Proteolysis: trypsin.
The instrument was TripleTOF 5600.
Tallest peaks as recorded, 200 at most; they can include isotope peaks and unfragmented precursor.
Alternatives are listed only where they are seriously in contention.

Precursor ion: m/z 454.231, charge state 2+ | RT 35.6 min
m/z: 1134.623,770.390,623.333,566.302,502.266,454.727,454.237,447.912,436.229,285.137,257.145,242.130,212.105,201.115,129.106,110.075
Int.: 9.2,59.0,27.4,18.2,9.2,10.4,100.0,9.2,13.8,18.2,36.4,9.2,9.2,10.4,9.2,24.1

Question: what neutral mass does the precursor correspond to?
Neutral mass = 2 × (m/z − 1.00728) = 906.447 Da.

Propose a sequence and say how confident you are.
HFGPFFR (near certain)

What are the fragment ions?
m/z 566.302: y_4
m/z 623.333: y_5 +G
m/z 770.390: y_6 +F
m/z 285.137: b_2 +HF

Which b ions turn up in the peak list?
b2.